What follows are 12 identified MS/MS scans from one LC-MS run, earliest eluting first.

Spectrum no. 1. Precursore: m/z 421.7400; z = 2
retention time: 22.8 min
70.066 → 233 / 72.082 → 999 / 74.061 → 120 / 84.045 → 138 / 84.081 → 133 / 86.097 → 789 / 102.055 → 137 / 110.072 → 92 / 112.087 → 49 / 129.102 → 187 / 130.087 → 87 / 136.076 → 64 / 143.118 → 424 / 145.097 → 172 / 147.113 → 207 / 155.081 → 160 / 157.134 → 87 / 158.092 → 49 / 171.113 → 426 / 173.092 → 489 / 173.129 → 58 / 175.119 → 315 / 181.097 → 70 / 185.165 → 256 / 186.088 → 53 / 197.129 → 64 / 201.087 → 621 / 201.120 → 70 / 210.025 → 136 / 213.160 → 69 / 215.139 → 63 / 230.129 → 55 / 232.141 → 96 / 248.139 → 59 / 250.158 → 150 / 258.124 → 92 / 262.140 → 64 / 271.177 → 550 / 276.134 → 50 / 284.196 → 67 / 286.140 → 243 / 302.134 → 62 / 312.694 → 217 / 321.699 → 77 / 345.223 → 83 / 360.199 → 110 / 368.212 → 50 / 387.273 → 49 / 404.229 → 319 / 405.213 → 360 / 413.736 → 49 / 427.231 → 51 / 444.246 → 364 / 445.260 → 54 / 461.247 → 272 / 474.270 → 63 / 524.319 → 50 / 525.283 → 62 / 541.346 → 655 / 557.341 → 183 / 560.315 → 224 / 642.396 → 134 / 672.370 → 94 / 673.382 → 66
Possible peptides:
- AETPGLVR	85%
Mods: none
Monoisotopic mass: 841.4658 Da
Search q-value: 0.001
Neutral mass: 841.465 Da
Order not fixed by the main ion series: A1-E2, P4-G5, L6-V7
Assigned peaks: 70.066: imm P; 72.082: imm V; 74.061: imm T; 84.045: imm E-H2O; 86.097: imm L/I; 102.055: imm E; 112.087: imm R-NH3; 143.118: GL-CO internal; 155.081: PG internal; 158.092: y(1)-NH3; 171.113: GL internal; 173.092: a(2); 175.119: y(1); 185.165: LV-CO internal; 201.087: b(2); 213.160: LV internal; 271.177: y(5) 2+; 302.134: b(3); 312.694: y(6)-H2O 2+; 321.699: y(6) 2+; 387.273: y(3); 524.319: y(5)-NH3; 541.346: y(5); 642.396: y(6)

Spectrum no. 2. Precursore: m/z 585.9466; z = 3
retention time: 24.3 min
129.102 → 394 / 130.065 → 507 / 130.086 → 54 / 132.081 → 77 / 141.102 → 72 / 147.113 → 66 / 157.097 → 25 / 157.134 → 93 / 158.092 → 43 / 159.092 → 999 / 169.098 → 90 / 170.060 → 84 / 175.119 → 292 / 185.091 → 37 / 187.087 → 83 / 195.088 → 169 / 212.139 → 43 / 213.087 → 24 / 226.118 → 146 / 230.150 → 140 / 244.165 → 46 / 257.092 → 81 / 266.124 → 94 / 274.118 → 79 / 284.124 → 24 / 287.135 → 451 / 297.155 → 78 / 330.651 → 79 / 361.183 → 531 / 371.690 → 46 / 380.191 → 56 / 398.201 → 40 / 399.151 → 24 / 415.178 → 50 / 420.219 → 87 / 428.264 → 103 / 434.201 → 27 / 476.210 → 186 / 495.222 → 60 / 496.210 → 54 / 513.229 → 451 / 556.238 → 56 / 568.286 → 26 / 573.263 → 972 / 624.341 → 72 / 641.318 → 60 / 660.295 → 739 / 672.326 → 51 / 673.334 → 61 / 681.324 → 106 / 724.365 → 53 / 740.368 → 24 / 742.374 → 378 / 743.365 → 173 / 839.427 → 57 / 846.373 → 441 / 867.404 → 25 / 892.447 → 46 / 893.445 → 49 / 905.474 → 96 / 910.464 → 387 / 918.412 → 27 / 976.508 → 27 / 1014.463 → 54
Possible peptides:
- TKPQATDPAWSPDGER	98%
Mods: none
Monoisotopic mass: 1754.8224 Da
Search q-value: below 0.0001
Neutral mass: 1754.818 Da
Order not fixed by the main ion series: T1-K2, P3-D7, G14-E15
Assigned peaks: 141.102: PA-CO internal; 157.097: SP-CO internal; 158.092: y(1)-NH3; 159.092: imm W; 169.098: PA internal; 175.119: y(1); 185.091: SP internal; 212.139: b(2)-H2O; 213.087: DP internal; 226.118: PQ internal; 230.150: b(2); 274.118: WS internal; 284.124: DPA internal; 287.135: y(5) 2+; 297.155: PQA internal; 330.651: y(6) 2+; 361.183: y(3); 371.690: b(7) 2+; 398.201: PQAT internal; 399.151: PDGE internal; 415.178: y(7)-NH3 2+; 420.219: b(8) 2+; 476.210: y(4); 513.229: PQATD internal; 556.238: y(5)-NH3; 573.263: y(5); 660.295: y(6); 724.365: b(7)-H2O; 742.374: b(7); 839.427: b(8); 846.373: y(7); 892.447: b(9)-H2O; 893.445: b(9)-NH3; 910.464: b(9); 1014.463: y(9)

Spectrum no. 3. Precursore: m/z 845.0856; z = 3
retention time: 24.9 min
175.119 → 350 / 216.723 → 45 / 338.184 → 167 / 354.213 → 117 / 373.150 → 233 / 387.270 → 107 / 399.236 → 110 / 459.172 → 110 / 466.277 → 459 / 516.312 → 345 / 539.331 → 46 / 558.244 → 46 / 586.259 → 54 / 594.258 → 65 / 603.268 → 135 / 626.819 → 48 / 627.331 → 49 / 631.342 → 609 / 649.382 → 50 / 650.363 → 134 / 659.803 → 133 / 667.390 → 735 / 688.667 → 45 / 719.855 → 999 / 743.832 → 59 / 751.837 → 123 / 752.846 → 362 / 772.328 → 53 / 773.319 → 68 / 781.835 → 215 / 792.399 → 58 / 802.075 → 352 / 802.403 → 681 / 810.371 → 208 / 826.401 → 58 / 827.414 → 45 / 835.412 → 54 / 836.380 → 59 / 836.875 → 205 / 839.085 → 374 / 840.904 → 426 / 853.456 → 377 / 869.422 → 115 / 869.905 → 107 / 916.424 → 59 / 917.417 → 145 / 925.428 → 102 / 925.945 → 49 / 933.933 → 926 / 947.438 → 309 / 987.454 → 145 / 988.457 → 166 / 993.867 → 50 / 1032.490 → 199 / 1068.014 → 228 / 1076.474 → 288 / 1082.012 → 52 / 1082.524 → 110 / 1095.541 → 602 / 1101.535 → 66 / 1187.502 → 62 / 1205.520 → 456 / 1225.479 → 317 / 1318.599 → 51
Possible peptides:
- ELRAPSAASPDGERAGDADQPAPVR	90%
Mods: none
Monoisotopic mass: 2532.2317 Da
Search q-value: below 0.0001
Neutral mass: 2532.235 Da
Order not fixed by the main ion series: L2-R3, P5-A8, S9-D11, G12-E13, R14-D17, A18-D19, P21-A22, P23-V24
Assigned peaks: 175.119: y(1); 354.213: y(3)-NH3; 399.236: b(3); 539.331: y(5); 626.819: y(12) 2+; 650.363: y(6)-NH3; 667.390: y(6); 719.855: y(14) 2+; 802.075: y(24) 3+; 802.403: y(24) 3+ isotope; 839.085: parent-H2O 3+; 840.904: b(17) 2+; 853.456: y(8); 869.422: y(17) 2+; 925.428: b(19)-NH3 2+; 933.933: b(19) 2+; 1032.490: y(21) 2+; 1068.014: y(22) 2+; 1082.012: b(22) 2+; 1095.541: b(11)
Probably co-isolated: ADWIEEHNDDYRK (2+, m/z 845.88): 373.150: b(3); 466.277: y(3); 810.371: y(6); 947.438: y(7); 1076.474: y(8); 1205.520: y(9); 1225.479: b(10); 1318.599: y(10)

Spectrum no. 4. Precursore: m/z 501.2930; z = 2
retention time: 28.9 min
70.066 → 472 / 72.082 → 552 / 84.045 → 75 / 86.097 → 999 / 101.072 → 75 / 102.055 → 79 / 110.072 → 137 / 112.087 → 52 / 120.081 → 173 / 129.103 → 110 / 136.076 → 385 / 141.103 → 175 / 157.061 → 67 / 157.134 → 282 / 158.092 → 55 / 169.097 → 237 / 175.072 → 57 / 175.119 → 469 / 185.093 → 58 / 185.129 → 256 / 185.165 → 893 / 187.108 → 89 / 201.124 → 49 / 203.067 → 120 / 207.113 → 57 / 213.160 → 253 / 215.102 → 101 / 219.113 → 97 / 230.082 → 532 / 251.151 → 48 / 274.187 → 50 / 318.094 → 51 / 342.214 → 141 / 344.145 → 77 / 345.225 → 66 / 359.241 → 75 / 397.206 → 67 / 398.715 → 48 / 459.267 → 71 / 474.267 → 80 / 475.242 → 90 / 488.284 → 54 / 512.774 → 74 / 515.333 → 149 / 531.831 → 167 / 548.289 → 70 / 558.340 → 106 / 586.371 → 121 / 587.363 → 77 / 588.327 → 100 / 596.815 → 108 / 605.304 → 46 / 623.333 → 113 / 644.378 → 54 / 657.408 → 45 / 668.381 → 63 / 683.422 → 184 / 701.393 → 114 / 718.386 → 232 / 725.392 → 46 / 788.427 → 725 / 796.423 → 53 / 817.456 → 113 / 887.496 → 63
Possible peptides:
- IVSGGIEAVR as its M+1 isotope	90%
Mods: none
Monoisotopic mass: 999.5713 Da
Neutral mass: 1000.571 Da (M+1 peak)
Order not fixed by the main ion series: G5-I6
Assigned peaks: 72.082: imm V; 84.045: imm E-H2O; 86.097: imm L/I; 102.055: imm E; 112.087: imm R-NH3; 158.092: y(1)-NH3; 169.097: VS-H2O internal; 175.119: y(1); 185.165: a(2); 187.108: VS internal; 213.160: b(2); 274.187: y(2); 345.225: y(3); 474.267: y(4); 644.378: y(6); 701.393: y(7); 788.427: y(8); 887.496: y(9)

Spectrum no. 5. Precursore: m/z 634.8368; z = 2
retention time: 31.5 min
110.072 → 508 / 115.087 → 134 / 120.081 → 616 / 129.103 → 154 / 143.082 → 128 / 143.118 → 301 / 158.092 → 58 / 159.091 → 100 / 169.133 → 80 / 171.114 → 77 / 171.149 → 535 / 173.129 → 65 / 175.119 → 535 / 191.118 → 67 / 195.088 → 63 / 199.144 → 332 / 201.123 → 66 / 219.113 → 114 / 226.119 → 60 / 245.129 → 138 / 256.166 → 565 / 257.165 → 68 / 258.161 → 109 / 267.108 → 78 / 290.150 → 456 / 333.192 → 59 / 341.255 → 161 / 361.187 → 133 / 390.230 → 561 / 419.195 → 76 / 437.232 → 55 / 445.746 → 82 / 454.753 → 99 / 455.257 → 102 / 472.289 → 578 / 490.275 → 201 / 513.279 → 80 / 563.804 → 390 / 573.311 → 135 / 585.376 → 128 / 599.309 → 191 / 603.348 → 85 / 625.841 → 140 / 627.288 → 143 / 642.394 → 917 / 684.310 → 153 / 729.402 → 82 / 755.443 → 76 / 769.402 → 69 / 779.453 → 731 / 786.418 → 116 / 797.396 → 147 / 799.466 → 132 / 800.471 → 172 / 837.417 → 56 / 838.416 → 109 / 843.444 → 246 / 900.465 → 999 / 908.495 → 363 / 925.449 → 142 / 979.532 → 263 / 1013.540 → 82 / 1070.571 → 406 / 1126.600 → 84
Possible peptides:
- AAFAEHGLPTVR	90%
Mods: none
Monoisotopic mass: 1267.6673 Da
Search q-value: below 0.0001
Neutral mass: 1267.659 Da
Order not fixed by the main ion series: P9-V11
Assigned peaks: 110.072: imm H; 115.087: a(2); 120.081: imm F; 143.082: b(2); 143.118: GL-CO internal; 158.092: y(1)-NH3; 171.114: GL internal; 173.129: TV-CO internal; 175.119: y(1); 191.118: AF-CO internal; 195.088: HG internal; 201.123: TV internal; 219.113: AF internal; 267.108: EH internal; 290.150: b(3); 333.192: a(4); 361.187: b(4); 390.230: y(7) 2+; 419.195: AFAE internal; 445.746: y(8)-H2O 2+; 454.753: y(8) 2+; 455.257: y(4)-NH3; 472.289: y(4); 490.275: y(9) 2+; 563.804: y(10) 2+; 585.376: y(5); 625.841: parent-H2O 2+; 627.288: b(6); 642.394: y(6); 684.310: b(7); 769.402: a(8); 779.453: y(7); 797.396: b(8); 908.495: y(8); 979.532: y(9); 1126.600: y(10)
Probably co-isolated: VVGIGGGGVNAVNR (2+, m/z 634.86): 199.144: b(2); 256.166: b(3); 573.311: y(5); 729.402: y(7); 786.418: y(8); 843.444: y(9); 900.465: y(10); 1070.571: y(12)

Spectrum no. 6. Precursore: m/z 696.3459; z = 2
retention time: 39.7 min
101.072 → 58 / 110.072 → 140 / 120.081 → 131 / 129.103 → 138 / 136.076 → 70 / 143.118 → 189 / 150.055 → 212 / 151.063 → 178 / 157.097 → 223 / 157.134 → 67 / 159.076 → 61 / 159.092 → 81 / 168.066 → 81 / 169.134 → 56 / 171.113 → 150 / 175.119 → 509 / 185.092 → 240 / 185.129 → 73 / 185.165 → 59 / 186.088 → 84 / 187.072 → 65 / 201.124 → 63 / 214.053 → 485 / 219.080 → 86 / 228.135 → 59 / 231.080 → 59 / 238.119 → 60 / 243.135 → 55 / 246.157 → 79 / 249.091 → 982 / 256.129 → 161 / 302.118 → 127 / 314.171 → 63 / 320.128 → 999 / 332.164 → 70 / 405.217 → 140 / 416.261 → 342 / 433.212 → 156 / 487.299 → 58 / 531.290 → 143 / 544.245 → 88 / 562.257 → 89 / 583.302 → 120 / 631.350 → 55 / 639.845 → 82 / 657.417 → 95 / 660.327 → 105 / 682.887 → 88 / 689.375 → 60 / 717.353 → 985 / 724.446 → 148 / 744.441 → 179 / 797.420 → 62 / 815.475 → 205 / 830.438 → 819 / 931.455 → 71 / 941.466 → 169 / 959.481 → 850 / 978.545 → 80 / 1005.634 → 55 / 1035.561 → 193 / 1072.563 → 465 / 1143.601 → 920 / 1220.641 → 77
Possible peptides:
- TM[Oxidation]ALELGEDQIR	99%
Mods: oxidation on M2
Monoisotopic mass: 1390.6762 Da
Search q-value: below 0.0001
Neutral mass: 1390.677 Da
Order not fixed by the main ion series: T1-M2, Q10-I11
Assigned peaks: 101.072: imm Q; 143.118: LG-CO internal; 157.134: AL-CO internal; 159.076: GE-CO internal; 171.113: LG internal; 175.119: y(1); 185.092: b(2)-CH4SO; 185.129: AL internal; 187.072: GE internal; 219.080: M[Oxidation]A internal; 231.080: b(2)-H2O; 243.135: LE internal; 249.091: b(2); 256.129: b(3)-CH4SO; 302.118: b(3)-H2O; 314.171: ALE internal; 320.128: b(3); 332.164: M[Oxidation]AL internal; 405.217: a(4); 416.261: y(3); 433.212: b(4); 531.290: y(4); 544.245: b(5)-H2O; 562.257: b(5); 660.327: y(5); 717.353: y(6); 830.438: y(7); 941.466: y(8)-H2O; 959.481: y(8); 1072.563: y(9); 1143.601: y(10)

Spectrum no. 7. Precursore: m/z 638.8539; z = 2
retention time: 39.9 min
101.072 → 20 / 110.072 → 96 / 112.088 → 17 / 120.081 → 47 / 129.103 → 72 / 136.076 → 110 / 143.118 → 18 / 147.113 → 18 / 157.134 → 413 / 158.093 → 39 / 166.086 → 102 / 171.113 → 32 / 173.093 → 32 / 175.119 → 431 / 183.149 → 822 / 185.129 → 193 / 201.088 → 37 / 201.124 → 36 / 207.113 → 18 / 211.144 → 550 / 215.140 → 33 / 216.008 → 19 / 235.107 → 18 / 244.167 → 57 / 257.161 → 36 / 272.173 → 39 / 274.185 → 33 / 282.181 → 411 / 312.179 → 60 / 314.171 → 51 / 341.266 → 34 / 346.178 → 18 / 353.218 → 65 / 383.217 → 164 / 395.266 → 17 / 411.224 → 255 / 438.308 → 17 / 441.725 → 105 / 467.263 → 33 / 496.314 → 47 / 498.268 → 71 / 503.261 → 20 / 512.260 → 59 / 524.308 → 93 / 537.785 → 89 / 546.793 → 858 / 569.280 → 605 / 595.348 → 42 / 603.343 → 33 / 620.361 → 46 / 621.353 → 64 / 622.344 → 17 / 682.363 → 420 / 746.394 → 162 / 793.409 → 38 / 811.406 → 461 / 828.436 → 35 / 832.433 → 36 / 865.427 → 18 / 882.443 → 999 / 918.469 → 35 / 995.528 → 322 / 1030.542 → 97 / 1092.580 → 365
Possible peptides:
- ALPLAELGEAHR	99%
Mods: none
Monoisotopic mass: 1275.6935 Da
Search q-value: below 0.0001
Neutral mass: 1275.693 Da
Order not fixed by the main ion series: A1-L2
Assigned peaks: 110.072: imm H; 112.088: imm R-NH3; 143.118: LG-CO internal; 157.134: a(2); 158.093: y(1)-NH3; 171.113: LG internal; 173.093: AE-CO internal; 175.119: y(1); 183.149: LP-CO internal; 185.129: b(2); 201.088: AE internal; 211.144: LP internal; 282.181: b(3); 312.179: y(2); 314.171: LAE internal; 383.217: y(3); 395.266: b(4); 411.224: PLAE internal; 441.725: y(8) 2+; 498.268: y(9) 2+; 512.260: y(4); 524.308: PLAEL internal; 537.785: y(10)-H2O 2+; 546.793: y(10) 2+; 569.280: y(5); 595.348: b(6); 682.363: y(6); 811.406: y(7); 882.443: y(8); 995.528: y(9); 1092.580: y(10)

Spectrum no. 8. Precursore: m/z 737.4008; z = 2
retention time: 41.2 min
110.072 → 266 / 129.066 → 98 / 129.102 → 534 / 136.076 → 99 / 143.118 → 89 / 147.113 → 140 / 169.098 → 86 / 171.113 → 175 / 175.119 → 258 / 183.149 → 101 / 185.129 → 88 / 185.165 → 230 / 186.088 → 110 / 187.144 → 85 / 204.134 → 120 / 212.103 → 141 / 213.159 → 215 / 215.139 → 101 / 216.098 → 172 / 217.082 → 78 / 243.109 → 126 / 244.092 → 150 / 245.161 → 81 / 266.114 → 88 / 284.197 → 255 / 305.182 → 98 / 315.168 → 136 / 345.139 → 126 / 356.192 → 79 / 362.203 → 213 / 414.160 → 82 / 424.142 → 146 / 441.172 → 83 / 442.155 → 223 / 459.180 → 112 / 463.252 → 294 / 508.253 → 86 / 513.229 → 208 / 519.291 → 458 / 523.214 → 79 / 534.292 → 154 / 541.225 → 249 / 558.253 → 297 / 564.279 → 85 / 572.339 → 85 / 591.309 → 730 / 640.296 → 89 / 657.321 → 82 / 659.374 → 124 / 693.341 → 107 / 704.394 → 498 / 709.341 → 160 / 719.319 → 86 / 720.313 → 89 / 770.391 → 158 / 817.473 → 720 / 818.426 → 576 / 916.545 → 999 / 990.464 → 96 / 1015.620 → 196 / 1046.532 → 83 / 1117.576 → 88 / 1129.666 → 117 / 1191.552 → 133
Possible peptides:
- AGDTNVVLLGATGTGK	99%
Mods: none
Monoisotopic mass: 1472.7835 Da
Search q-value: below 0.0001
Neutral mass: 1472.787 Da
Order not fixed by the main ion series: A1-G2
Assigned peaks: 129.066: b(2); 129.102: y(1)-H2O; 143.118: LG-CO internal; 147.113: y(1); 171.113: LG internal; 185.165: VL-CO internal; 204.134: y(2); 213.159: VL internal; 216.098: a(3); 217.082: DT internal; 244.092: b(3); 284.197: LLG internal; 305.182: y(3); 315.168: TNV internal; 345.139: b(4); 362.203: y(4); 441.172: b(5)-H2O; 442.155: b(5)-NH3; 459.180: b(5); 463.252: y(5); 534.292: y(6); 541.225: b(6)-NH3; 558.253: b(6); 591.309: y(7); 640.296: b(7)-NH3; 657.321: b(7); 704.394: y(8); 817.473: y(9); 916.545: y(10); 1015.620: y(11); 1129.666: y(12)

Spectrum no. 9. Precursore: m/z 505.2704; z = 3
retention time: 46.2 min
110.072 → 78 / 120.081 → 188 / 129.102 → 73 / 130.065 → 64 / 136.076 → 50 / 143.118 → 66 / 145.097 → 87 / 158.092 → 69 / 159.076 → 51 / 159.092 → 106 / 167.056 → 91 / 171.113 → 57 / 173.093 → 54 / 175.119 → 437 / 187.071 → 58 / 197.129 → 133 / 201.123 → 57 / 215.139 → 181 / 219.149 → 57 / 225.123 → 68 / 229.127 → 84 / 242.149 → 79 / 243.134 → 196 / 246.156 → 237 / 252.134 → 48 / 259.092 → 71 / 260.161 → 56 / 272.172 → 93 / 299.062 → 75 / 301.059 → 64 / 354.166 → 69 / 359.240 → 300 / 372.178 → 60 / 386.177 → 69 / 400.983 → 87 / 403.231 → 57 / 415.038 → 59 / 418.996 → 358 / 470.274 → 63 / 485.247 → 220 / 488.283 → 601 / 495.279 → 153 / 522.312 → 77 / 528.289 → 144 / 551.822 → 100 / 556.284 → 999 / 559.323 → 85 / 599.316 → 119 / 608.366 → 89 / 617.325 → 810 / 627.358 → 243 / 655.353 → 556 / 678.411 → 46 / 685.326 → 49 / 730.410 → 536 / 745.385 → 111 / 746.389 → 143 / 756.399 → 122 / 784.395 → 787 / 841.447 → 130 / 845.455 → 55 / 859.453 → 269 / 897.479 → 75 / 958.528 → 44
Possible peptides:
- NRDVAVELEELAR	99%
Mods: none
Monoisotopic mass: 1512.7896 Da
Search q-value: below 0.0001
Neutral mass: 1512.789 Da
Order not fixed by the main ion series: N1-D3
Assigned peaks: 143.118: VA-CO internal; 158.092: y(1)-NH3; 171.113: VA internal; 175.119: y(1); 215.139: EL-CO internal; 225.123: EL-H2O internal; 229.127: y(2)-NH3; 243.134: EL internal; 246.156: y(2); 259.092: EE internal; 354.166: ELE-H2O internal; 359.240: y(3); 372.178: ELE internal; 386.177: b(3); 470.274: y(4)-H2O; 485.247: b(4); 488.283: y(4); 528.289: a(5); 556.284: b(5); 599.316: y(5)-H2O; 617.325: y(5); 627.358: a(6); 655.353: b(6); 730.410: y(6); 756.399: a(7); 784.395: b(7); 841.447: y(7)-H2O; 859.453: y(7); 897.479: b(8); 958.528: y(8)

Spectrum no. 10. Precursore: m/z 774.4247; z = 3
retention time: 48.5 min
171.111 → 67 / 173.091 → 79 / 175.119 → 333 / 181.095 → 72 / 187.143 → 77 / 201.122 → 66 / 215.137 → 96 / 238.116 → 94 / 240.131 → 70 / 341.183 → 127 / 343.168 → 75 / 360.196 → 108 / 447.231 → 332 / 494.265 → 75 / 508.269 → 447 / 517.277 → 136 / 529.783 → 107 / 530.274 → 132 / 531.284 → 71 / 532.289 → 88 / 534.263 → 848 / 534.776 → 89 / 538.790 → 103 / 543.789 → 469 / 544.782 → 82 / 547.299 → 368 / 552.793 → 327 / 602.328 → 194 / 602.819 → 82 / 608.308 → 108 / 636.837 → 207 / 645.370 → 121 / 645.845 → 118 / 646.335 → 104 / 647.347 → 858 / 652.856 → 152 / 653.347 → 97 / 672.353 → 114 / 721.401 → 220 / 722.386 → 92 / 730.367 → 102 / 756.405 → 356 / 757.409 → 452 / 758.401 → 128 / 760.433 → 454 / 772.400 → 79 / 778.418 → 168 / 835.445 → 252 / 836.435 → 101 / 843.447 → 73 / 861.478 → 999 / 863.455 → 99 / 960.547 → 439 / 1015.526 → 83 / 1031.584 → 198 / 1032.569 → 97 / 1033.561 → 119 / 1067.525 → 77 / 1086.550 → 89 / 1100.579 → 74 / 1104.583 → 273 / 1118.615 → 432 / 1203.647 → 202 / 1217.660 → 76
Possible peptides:
- TALAHNIGGPTAVSAVTILSSQRG	99%
Mods: none
Monoisotopic mass: 2320.2499 Da
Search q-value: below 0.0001
Neutral mass: 2320.252 Da
Order not fixed by the main ion series: T1-A2, L3-H5, P10-T11, Q22-G24
Assigned peaks: 171.111: IG internal; 173.091: b(2); 187.143: TI-CO internal; 201.122: VT internal; 215.137: TI internal; 343.168: y(3)-NH3; 360.196: y(3); 447.231: y(4); 494.265: b(5); 508.269: b(11)-H2O 2+; 517.277: b(11) 2+; 534.263: y(5); 543.789: b(12)-H2O 2+; 552.793: b(12) 2+; 602.328: b(13) 2+; 608.308: b(6); 636.837: b(14)-H2O 2+; 645.845: b(14) 2+; 647.347: y(6); 672.353: b(15)-H2O 2+; 721.401: b(7); 722.386: b(16)-NH3 2+; 760.433: y(7); 778.418: b(8); 835.445: b(9); 861.478: y(8); 960.547: y(9); 1015.526: b(11)-H2O; 1031.584: y(10); 1104.583: b(12); 1118.615: y(11); 1203.647: b(13)

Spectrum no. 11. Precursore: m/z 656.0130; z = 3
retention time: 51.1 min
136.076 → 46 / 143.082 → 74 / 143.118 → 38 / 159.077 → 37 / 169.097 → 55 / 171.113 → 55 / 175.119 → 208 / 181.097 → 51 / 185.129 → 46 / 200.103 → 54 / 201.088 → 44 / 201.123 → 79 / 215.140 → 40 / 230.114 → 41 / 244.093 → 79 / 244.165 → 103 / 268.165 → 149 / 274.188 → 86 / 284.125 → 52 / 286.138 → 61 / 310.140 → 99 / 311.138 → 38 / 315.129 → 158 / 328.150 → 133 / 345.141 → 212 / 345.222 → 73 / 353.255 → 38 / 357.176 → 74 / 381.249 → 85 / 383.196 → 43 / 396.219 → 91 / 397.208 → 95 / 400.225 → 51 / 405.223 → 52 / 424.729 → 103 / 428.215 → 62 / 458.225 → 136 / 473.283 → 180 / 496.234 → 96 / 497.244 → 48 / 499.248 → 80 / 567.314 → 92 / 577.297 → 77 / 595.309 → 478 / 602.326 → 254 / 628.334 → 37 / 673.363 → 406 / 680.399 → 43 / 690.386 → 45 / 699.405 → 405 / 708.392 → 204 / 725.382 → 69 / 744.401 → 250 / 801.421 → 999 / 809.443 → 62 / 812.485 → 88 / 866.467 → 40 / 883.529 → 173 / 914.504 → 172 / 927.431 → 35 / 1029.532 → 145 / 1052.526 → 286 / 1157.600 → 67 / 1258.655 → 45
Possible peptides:
- PTEPAVITGADLGAAEQAVR	99%
Mods: none
Monoisotopic mass: 1965.0167 Da
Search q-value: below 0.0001
Neutral mass: 1965.017 Da
Order not fixed by the main ion series: P1-E3, P4-V6
Assigned peaks: 159.077: TG internal; 169.097: PA internal; 171.113: a(2); 175.119: y(1); 181.097: b(2)-H2O; 201.088: AE internal; 215.140: IT internal; 230.114: TGA internal; 244.093: GAD internal; 268.165: PAV internal; 274.188: y(2); 286.138: DLG internal; 310.140: b(3)-H2O; 328.150: b(3); 345.141: TGAD internal; 345.222: y(3); 357.176: GADL internal; 381.249: PAVI internal; 397.208: EPAV internal; 473.283: y(4); 567.314: a(6); 577.297: b(6)-H2O; 595.309: b(6); 602.326: y(5); 673.363: y(6); 680.399: a(7); 690.386: b(7)-H2O; 708.392: b(7); 744.401: y(7); 801.421: y(8); 809.443: b(8); 866.467: b(9); 914.504: y(9); 1029.532: y(10); 1052.526: b(11); 1157.600: y(12)
Probably co-isolated: AAGDIAIPADLVGK (2+, m/z 655.87): 143.082: b(2); 200.103: b(3); 315.129: b(4); 428.215: b(5); 499.248: b(6); 699.405: y(7); 812.485: y(8); 883.529: y(9)

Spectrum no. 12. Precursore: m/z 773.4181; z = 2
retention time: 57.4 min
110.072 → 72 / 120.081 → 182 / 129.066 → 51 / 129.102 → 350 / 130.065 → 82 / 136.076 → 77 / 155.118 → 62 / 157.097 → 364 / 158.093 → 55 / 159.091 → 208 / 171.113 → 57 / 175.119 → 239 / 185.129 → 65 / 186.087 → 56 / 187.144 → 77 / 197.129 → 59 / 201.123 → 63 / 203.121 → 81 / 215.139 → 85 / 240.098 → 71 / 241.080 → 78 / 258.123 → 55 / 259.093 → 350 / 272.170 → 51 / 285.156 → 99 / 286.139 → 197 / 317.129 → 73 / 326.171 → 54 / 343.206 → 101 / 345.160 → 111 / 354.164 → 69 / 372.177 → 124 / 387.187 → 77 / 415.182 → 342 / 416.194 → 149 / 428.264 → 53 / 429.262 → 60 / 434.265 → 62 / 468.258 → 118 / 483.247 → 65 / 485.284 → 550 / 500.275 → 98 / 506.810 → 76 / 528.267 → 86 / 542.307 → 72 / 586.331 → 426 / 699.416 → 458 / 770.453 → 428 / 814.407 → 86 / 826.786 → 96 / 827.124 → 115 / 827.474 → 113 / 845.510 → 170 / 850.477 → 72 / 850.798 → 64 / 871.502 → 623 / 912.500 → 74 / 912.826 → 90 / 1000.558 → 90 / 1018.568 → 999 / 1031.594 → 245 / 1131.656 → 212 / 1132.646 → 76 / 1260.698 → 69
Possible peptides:
- GVEEIFTALTPVNR	99%
Mods: none
Monoisotopic mass: 1544.8199 Da
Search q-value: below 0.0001
Neutral mass: 1544.822 Da
Order not fixed by the main ion series: G1-V2, P11-N13
Assigned peaks: 120.081: imm F; 129.102: a(2); 157.097: b(2); 158.093: y(1)-NH3; 175.119: y(1); 185.129: AL internal; 187.144: LT-CO internal; 197.129: PV internal; 215.139: LT internal; 259.093: EE internal; 286.139: b(3); 354.164: EEI-H2O internal; 372.177: EEI internal; 387.187: a(4); 415.182: b(4); 468.258: y(4)-NH3; 485.284: y(4); 500.275: a(5); 528.267: b(5); 586.331: y(5); 699.416: y(6); 770.453: y(7); 871.502: y(8); 1000.558: y(9)-H2O; 1018.568: y(9); 1131.656: y(10); 1260.698: y(11)

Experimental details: Organism(s): Frankia alni ACN14a. The proteins underwent trypsin digestion. Instrument for these spectra: Q Exactive.